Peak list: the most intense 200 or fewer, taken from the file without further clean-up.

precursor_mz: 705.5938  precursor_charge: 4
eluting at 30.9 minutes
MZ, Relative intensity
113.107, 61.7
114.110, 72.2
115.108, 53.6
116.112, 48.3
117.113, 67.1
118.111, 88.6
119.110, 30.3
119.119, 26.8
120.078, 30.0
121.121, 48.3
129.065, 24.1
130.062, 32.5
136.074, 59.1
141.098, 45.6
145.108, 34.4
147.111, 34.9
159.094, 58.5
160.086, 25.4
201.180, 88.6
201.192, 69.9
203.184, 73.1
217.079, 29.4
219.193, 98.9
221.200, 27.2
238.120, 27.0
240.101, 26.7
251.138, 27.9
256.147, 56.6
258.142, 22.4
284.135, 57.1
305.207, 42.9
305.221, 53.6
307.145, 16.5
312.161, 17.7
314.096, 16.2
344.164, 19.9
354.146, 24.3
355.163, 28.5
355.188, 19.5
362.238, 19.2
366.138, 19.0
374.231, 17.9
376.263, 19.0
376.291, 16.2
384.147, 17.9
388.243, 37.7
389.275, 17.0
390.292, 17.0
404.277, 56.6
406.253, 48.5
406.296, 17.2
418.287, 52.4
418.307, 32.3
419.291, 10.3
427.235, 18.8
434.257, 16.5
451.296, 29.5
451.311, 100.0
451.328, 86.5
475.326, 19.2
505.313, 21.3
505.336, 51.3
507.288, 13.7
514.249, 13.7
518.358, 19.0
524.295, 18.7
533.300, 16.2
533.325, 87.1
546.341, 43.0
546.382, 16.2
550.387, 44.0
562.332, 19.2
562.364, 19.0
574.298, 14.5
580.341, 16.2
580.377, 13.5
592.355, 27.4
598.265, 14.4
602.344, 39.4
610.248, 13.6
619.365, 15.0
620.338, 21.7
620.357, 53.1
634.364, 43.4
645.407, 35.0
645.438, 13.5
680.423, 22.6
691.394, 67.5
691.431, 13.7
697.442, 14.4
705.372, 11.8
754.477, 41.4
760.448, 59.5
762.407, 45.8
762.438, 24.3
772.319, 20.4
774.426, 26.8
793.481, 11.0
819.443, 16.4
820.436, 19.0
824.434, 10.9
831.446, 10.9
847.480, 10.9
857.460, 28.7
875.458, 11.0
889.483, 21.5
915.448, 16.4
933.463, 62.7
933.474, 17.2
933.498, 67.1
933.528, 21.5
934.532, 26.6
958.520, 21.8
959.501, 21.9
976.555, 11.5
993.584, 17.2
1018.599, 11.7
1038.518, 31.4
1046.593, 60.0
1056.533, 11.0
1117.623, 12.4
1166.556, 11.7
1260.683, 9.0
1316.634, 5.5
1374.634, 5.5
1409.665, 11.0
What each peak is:
- y1, 451.311
- y4, 824.434
- y6, 1056.533
- b1, 404.277
- b2, 533.325
- b3, 620.357
- b5, 774.426
- b6, 875.458
- b10, 1409.665
- y3-H2O, 691.394
- y6-H2O, 1038.518
- b3-H2O, 602.344
- b6-H2O, 857.460
- a1, 376.291
- a2, 505.336
- a3, 592.355
- a6, 847.480
- immonium Y, 136.074
- immonium W, 159.094
- reporter ion, 113.107
- reporter ion, 114.110
- reporter ion, 115.108
- reporter ion, 116.112
- reporter ion, 117.113
- reporter ion, 118.111
- reporter ion, 119.110
- reporter ion, 119.119
- reporter ion, 121.121
Interpretation: (+304.21)-VESPGTYQQDPWAMTDEEK(+304.21)
Estimated confidence: probable
Intensity explained: 31%
Bond coverage: 9 of 18
Source protein: AH receptor-interacting protein (Aip, Q5FWY5)
Protein positions: 157-175
Protein's organism: Rattus norvegicus
Measured neutral mass: 2818.346 Da

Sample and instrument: The analysed material came from Rattus norvegicus. Conditions of this sample: strain: Sprague-Dawley; material: whole brain tissue; time: 24 h after surgery; mixed groups: cecal ligation and puncture sepsis and sham surgery. The proteins were cleaved with trypsin. The instrument used was TripleTOF 5600.